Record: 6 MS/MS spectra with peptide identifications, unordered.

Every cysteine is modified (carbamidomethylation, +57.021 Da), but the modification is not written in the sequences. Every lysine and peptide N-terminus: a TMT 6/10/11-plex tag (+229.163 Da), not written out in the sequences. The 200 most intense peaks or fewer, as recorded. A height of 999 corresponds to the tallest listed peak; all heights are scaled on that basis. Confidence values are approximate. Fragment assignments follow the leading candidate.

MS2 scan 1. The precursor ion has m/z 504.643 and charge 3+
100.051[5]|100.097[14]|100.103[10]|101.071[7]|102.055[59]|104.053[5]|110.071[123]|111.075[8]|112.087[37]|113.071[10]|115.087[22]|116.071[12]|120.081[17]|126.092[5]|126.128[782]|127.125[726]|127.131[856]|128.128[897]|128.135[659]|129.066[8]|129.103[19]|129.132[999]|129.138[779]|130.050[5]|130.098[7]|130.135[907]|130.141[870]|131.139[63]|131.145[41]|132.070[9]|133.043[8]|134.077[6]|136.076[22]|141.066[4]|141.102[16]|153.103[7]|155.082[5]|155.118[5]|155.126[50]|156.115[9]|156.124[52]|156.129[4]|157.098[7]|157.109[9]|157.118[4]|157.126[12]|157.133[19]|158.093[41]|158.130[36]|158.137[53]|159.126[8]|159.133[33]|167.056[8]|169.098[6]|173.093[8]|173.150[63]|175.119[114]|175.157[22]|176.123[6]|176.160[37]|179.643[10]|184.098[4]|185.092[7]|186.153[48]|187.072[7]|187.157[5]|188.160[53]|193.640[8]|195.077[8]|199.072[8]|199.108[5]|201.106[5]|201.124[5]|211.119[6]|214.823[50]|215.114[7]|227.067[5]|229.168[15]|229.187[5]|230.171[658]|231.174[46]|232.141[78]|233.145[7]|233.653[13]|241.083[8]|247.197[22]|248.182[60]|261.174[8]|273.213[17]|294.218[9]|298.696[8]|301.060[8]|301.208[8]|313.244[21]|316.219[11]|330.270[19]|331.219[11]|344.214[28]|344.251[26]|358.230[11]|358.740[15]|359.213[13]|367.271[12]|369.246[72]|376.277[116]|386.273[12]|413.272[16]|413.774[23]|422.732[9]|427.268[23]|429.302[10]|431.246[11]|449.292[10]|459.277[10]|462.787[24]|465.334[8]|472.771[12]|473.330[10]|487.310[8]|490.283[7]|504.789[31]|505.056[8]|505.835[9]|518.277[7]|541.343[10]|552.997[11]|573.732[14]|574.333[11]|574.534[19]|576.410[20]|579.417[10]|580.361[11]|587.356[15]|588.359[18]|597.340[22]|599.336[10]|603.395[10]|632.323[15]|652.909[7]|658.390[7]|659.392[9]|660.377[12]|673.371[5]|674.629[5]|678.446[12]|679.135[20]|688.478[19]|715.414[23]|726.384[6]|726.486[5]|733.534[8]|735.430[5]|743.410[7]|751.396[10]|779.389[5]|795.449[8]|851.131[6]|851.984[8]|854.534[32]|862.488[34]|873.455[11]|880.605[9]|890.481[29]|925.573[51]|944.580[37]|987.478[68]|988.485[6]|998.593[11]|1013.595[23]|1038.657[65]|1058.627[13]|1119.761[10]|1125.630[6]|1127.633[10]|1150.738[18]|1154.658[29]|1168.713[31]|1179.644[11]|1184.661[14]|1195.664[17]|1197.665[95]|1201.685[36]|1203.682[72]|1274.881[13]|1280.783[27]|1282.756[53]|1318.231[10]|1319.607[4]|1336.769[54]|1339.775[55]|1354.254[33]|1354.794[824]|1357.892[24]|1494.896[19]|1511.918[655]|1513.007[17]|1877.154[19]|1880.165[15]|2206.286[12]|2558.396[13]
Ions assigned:
y1 +K 376.277
y2 +K 733.534
y2²⁺ 367.271
y3 +F 880.605
y5²⁺ +SN 541.343
y6 +S 1168.713
b1 +N 344.214
b2 +S 431.246
b3 +S 518.277
b4 +N 632.323
b5 +F 779.389
a1 316.219
a3 490.283
a5 751.396
precursor 1511.918
imm. F 120.081
whole tag 230.171
tag reporter 126.128
tag reporter 127.125
tag reporter 127.131
tag reporter 128.128
tag reporter 128.135
tag reporter 129.132
tag reporter 129.138
tag reporter 130.135
tag reporter 130.141
tag reporter 131.139
tag reporter 131.145
whole tag M+1 231.174
Candidate: NSSNFKK (highly likely, 90%)
Formula: C59[13C]12H117N14[15N]3O18; Bonds covered: 6 of 6

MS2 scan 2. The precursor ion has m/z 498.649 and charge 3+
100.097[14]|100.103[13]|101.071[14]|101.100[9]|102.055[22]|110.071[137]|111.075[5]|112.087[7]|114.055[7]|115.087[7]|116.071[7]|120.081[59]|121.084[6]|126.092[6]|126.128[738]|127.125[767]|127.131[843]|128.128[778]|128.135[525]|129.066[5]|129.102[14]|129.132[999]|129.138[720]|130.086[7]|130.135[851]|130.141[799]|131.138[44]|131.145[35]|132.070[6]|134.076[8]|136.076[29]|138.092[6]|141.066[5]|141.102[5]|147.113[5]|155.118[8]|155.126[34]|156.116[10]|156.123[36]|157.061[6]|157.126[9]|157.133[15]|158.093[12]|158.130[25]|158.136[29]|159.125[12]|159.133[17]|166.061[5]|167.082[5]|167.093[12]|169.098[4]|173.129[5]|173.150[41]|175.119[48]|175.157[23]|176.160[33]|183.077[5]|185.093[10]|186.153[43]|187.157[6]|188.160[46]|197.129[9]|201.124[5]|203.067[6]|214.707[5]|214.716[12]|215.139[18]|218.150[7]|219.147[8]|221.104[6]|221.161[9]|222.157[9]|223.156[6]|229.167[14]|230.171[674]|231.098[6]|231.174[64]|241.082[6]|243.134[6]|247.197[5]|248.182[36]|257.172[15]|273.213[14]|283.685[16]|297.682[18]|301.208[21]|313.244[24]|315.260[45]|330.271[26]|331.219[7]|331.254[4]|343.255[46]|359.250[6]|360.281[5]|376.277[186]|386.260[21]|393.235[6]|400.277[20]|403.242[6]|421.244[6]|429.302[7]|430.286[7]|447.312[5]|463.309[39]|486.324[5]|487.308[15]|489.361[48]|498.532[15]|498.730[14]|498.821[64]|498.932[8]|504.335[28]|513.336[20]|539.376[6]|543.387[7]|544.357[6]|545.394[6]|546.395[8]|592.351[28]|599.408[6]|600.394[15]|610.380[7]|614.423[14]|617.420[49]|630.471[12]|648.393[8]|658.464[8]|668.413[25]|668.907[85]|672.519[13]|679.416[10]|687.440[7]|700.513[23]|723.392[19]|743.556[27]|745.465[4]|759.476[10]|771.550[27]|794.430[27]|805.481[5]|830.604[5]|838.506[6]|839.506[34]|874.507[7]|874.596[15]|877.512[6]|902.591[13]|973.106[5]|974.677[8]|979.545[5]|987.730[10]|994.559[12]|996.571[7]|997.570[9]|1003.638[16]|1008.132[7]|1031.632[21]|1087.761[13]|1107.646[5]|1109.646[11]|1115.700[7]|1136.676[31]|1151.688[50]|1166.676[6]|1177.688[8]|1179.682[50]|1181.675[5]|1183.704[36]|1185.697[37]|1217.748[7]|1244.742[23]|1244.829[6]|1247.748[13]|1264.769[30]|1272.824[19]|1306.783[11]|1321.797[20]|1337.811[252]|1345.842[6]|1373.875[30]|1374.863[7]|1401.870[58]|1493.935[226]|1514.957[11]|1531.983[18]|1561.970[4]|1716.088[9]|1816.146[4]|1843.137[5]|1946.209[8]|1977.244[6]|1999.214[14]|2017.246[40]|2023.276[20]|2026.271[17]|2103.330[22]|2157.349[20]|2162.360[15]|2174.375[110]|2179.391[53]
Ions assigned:
y1 +K 376.277
y2 +S 463.309
y3 +E 592.351
y4 +M 723.392
y5 +A 794.430
y6 +K 1151.688
b1 +I 343.255
b2 +K 700.513
b3 +A 771.550
b4 +M 902.591
b5 +E 1031.632
y1-NH3 359.250
y2-H2O²⁺ 223.156
a1 315.260
a2 672.519
a3 743.556
a4 874.596
a5 1003.638
precursor 1493.935
imm. E 102.055
whole tag 230.171
tag reporter 126.128
tag reporter 127.125
tag reporter 127.131
tag reporter 128.128
tag reporter 128.135
tag reporter 129.132
tag reporter 129.138
tag reporter 130.135
tag reporter 130.141
tag reporter 131.138
tag reporter 131.145
whole tag M+1 231.174
Candidate: IKAMESK (highly likely, 90%)
Formula: C58[13C]12H123N12[15N]3O17S; Bonds covered: 6 of 6

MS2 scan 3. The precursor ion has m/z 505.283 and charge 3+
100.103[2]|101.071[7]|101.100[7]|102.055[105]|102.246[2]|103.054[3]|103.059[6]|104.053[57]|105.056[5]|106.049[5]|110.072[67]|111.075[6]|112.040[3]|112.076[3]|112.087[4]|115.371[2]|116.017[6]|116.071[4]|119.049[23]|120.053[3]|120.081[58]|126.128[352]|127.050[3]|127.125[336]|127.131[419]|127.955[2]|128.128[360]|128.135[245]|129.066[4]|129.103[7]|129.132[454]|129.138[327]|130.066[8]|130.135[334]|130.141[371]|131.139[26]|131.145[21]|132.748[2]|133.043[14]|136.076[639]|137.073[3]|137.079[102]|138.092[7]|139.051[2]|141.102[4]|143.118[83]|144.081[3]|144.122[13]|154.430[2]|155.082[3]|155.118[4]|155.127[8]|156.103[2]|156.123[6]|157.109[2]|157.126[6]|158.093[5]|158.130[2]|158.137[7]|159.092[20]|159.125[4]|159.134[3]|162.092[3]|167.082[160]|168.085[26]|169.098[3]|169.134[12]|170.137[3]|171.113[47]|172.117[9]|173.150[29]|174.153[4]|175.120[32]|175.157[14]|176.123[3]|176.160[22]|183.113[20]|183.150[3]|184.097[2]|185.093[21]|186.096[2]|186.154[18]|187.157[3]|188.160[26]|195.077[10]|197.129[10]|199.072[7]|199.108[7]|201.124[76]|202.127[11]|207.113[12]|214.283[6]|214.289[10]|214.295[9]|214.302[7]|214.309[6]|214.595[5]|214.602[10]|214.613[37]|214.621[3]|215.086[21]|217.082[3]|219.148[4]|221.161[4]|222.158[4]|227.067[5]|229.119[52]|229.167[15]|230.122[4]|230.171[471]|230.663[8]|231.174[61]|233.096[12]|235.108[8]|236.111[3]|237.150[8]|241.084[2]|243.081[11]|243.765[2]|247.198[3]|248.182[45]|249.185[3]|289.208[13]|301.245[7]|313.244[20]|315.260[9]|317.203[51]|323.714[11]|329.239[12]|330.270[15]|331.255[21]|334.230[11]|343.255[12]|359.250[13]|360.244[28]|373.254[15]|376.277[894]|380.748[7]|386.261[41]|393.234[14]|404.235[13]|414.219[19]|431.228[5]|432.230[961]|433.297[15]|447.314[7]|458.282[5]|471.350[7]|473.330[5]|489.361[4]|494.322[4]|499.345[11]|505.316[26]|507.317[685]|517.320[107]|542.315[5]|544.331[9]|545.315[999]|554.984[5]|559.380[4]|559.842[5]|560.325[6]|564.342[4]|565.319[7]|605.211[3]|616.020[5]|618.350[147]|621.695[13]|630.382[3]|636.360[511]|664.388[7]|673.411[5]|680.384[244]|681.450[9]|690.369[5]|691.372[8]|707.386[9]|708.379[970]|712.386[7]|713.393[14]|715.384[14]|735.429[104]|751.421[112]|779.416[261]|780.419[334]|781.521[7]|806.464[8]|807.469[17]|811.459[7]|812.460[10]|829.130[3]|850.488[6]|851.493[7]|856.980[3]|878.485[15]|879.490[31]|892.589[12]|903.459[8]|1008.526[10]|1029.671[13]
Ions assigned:
y1 +K 376.277
y2 +M 507.317
y3 +E 636.360
y4 +V 735.429
y5 +A 806.464
b1 +S 317.203
b2 +D 432.230
b3 +L 545.315
b4 +Y 708.379
b5 +A 779.416
b6 +V 878.485
y1-NH3 359.250
y3-H2O 618.350
b2-H2O 414.219
b4-H2O 690.369
a1 289.208
a2 404.235
a3 517.320
a4 680.384
a5 751.421
a6 850.488
int(AV-CO) 143.118
int(AV) 171.113
int(DL-CO) 201.124
int(YA-CO) 207.113
int(DL) 229.119
int(YA) 235.108
imm. E 102.055
imm. M 104.053
imm. Y 136.076
whole tag 230.171
tag reporter 126.128
tag reporter 127.125
tag reporter 127.131
tag reporter 128.128
tag reporter 128.135
tag reporter 129.132
tag reporter 129.138
tag reporter 130.135
tag reporter 130.141
tag reporter 131.139
tag reporter 131.145
imm. E M+1 103.059
imm. M M+1 105.056
imm. Y M+1 137.079
int(AV-CO) M+1 144.122
int(AV) M+1 172.117
int(DL-CO) M+1 202.127
int(DL) M+1 230.122
whole tag M+1 231.174
int(YA) M+1 236.111
a6 M+1 851.493
Candidate: SDLYAVEMK (almost certain, 99%)
Formula: C62[13C]8H114N12[15N]2O20S; Bonds covered: 8 of 8

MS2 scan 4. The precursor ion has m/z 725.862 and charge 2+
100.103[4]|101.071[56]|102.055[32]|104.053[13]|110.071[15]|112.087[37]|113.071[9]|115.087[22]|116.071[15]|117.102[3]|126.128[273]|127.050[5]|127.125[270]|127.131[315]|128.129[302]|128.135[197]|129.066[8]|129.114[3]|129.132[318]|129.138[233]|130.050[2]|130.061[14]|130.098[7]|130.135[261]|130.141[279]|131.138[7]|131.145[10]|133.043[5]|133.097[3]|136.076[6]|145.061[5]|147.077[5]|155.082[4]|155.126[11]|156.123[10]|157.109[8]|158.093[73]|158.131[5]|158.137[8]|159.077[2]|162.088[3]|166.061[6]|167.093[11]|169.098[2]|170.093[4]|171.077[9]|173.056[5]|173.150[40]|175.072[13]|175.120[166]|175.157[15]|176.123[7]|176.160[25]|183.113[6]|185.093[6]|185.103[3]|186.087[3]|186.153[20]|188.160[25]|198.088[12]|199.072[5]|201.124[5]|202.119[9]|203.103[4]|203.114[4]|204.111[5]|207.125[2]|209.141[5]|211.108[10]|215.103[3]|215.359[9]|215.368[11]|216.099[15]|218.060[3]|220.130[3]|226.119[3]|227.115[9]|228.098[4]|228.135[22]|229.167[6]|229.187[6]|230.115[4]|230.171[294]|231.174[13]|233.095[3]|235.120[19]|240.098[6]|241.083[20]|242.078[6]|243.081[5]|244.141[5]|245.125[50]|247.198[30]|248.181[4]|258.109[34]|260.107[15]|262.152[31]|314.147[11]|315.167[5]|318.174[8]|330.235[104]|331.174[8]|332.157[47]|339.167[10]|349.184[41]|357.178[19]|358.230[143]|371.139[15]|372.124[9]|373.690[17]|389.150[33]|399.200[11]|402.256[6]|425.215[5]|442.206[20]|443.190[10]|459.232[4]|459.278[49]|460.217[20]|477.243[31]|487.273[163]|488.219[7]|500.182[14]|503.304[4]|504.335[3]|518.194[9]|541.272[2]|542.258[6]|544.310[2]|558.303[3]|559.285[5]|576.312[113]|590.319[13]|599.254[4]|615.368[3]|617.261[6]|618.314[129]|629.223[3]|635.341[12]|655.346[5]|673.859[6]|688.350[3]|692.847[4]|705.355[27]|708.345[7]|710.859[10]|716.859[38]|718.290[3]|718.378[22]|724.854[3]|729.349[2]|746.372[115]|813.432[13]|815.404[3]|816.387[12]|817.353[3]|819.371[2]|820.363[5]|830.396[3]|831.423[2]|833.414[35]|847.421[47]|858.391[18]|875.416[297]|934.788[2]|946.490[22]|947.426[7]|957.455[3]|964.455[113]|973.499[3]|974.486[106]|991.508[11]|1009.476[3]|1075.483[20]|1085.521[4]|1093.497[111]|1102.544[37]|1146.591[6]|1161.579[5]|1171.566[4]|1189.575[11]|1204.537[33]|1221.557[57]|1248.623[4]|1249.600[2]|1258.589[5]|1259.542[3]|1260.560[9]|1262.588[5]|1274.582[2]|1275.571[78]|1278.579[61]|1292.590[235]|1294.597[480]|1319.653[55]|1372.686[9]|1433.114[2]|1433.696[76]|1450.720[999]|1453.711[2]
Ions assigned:
y1 +R 175.120
y2 +S 262.152
y3 +S 349.184
y4 +Q 477.243
y5 +V 576.312
y6 +E 705.355
y7 +Q 833.414
y8 +M 964.455
y9 +E 1093.497
b1 +Q 358.230
b2 +E 487.273
b3 +M 618.314
b4 +Q 746.372
b5 +E 875.416
b6 +V 974.486
b7 +Q 1102.544
b8 +S 1189.575
y1-H2O 157.109
y1-NH3 158.093
y2-H2O 244.141
y2-NH3 245.125
y3-H2O 331.174
y3-NH3 332.157
y4-H2O 459.232
y4-NH3 460.217
y5-H2O 558.303
y5-NH3 559.285
y7-H2O 815.404
y7-NH3 816.387
y8-NH3 947.426
y9-H2O 1075.483
b4-NH3 729.349
b5-NH3 858.391
b6-NH3 957.455
b7-NH3 1085.521
b8-H2O 1171.566
b9-H2O 1258.589
a1 330.235
a2 459.278
a3 590.319
a4 718.378
a5 847.421
a6 946.490
a8 1161.579
precursor-H2O²⁺ 716.859
precursor 1450.720
int(SS-CO) 147.077
int(SS) 175.072
int(QS-H2O) 198.088
int(QS) 216.099
int(VQ) 228.135
int(QE-CO) 230.115
int(QE-H2O) 240.098
int(QE) 258.109
int(MQ) 260.107
int(VQS) 315.167
int(QEV-H2O) 339.167
int(QEV) 357.178
int(EMQ-H2O) 371.139
int(EMQ) 389.150
int(MQEV) 488.219
int(EMQE) 518.194
imm. Q 101.071
imm. E 102.055
imm. M 104.053
imm. R-NH3 112.087
imm. R 129.114
whole tag 230.171
tag reporter 126.128
tag reporter 127.125
tag reporter 127.131
tag reporter 128.129
tag reporter 128.135
tag reporter 129.132
tag reporter 129.138
tag reporter 130.135
tag reporter 130.141
tag reporter 131.138
tag reporter 131.145
y1 M+1 176.123
whole tag M+1 231.174
Candidate: QEMQEVQSSR (almost certain, 99%)
Formula: C55[13C]4H100N17[15N]O22S; Bonds covered: 9 of 9

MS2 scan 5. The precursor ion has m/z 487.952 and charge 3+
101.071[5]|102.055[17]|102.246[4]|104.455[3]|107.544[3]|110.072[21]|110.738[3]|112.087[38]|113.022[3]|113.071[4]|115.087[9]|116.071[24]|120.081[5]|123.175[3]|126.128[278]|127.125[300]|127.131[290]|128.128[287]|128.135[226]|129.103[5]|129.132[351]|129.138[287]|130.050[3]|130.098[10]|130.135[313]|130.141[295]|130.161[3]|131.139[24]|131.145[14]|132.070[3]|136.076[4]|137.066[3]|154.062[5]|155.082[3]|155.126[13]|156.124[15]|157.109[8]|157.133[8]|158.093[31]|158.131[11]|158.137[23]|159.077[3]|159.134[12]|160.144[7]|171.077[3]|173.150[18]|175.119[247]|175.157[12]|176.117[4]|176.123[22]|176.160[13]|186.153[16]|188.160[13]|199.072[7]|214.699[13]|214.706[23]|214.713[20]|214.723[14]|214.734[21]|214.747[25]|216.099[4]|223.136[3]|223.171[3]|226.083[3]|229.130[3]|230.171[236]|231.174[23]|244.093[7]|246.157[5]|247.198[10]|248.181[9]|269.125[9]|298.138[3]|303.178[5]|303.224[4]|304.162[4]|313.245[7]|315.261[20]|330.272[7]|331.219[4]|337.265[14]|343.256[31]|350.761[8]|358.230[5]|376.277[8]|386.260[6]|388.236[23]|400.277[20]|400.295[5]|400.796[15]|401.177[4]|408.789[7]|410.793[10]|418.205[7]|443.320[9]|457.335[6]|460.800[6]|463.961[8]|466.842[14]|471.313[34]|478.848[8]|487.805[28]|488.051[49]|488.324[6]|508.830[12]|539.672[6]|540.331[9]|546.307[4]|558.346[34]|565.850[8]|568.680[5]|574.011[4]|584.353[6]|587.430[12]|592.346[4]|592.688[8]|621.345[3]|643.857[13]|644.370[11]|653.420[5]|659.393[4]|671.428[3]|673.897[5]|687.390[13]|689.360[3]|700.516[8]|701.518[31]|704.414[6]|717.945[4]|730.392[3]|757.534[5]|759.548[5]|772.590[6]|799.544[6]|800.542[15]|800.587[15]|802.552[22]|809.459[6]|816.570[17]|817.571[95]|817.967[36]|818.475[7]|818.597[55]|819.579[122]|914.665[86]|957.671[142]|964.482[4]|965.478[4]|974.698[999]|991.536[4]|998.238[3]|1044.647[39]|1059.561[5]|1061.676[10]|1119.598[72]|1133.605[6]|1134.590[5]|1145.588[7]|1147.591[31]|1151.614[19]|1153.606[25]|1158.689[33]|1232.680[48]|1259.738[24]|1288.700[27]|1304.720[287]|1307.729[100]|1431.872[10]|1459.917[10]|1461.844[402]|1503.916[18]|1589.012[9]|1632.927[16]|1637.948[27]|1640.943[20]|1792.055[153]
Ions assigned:
y1 +R 175.119
y2 +E 304.162
y3 +N 418.205
y4²⁺ +K 388.236
y6 +SE 991.536
y8 +GA 1119.598
b1 +L 343.256
b2 +G 400.277
b3 +A 471.313
b4 +S 558.346
b5 +E 687.390
b6 +K 1044.647
b7 +N 1158.689
b8²⁺ +E 644.370
y1-H2O 157.109
y1-NH3 158.093
y3-NH3 401.177
b4-H2O 540.331
a1 315.261
a3 443.320
a5 659.393
precursor 1461.844
imm. E 102.055
imm. R-NH3 112.087
whole tag 230.171
tag reporter 126.128
tag reporter 127.125
tag reporter 127.131
tag reporter 128.128
tag reporter 128.135
tag reporter 129.132
tag reporter 129.138
tag reporter 130.135
tag reporter 130.141
tag reporter 131.139
tag reporter 131.145
y1 M+1 176.123
whole tag M+1 231.174
Candidate: LGASEKNER (highly likely, 90%)
Formula: C56[13C]8H110N16[15N]2O20; Bonds covered: 8 of 8

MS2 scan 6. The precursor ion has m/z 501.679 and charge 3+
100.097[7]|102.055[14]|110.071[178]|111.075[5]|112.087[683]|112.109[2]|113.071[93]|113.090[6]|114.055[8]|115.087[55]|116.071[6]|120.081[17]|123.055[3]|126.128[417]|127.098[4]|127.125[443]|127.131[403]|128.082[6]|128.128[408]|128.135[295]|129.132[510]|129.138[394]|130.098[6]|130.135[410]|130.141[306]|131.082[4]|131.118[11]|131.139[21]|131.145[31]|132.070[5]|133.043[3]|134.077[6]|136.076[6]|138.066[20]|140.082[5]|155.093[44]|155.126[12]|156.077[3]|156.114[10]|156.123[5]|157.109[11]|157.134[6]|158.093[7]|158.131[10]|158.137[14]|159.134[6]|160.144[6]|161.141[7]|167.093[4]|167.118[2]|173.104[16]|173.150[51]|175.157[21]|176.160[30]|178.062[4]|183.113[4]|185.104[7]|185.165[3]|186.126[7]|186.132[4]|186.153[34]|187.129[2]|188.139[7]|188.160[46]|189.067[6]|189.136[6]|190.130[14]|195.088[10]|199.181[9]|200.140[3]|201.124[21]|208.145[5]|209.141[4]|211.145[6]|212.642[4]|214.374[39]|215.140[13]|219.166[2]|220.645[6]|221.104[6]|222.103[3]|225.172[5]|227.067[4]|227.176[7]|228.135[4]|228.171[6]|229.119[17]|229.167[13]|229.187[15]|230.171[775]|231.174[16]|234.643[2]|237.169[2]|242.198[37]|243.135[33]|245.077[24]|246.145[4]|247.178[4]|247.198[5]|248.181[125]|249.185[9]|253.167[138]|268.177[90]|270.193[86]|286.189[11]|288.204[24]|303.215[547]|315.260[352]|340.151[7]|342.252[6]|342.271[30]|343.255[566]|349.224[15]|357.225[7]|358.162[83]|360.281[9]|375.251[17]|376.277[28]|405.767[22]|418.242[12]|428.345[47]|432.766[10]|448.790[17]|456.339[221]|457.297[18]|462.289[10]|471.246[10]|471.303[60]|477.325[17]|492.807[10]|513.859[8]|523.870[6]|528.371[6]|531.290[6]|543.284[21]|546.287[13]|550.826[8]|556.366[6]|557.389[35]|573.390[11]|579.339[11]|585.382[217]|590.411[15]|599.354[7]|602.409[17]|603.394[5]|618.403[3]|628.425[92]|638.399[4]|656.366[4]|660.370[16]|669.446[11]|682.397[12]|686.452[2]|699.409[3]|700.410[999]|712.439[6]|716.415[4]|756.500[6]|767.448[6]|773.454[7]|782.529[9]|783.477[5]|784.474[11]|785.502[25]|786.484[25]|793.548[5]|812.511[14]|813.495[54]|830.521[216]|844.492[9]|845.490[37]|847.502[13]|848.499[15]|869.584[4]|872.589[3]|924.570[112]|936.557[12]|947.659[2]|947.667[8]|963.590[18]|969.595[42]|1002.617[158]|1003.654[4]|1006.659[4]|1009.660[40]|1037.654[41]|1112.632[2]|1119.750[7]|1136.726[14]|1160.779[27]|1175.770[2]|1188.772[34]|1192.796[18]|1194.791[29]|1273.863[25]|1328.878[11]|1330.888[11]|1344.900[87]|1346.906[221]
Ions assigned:
y1 +K 376.277
y2 +T 477.325
y3 +L 590.411
y4 +K 947.667
y5²⁺ +V 523.870
y6 +N 1160.779
b1 +L 343.255
b2 +N 457.297
b3 +V 556.366
b5²⁺ +KL 513.859
a1 315.260
a3 528.371
whole tag 230.171
tag reporter 126.128
tag reporter 127.125
tag reporter 127.131
tag reporter 128.128
tag reporter 128.135
tag reporter 129.132
tag reporter 129.138
tag reporter 130.135
tag reporter 130.141
tag reporter 131.139
tag reporter 131.145
whole tag M+1 231.174
Candidate: LNVKLTK (highly likely, 85%) or something else (less likely, 15%)
Formula: C61[13C]12H130N13[15N]3O16; Bonds covered: 6 of 6

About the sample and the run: Organism: Homo sapiens. Protein digestion was performed with trypsin. Measurements were performed with Q Exactive HF-X as the instrument. Multiply charged fragments may be listed at their singly charged m/z, since the data were charge-deconvoluted.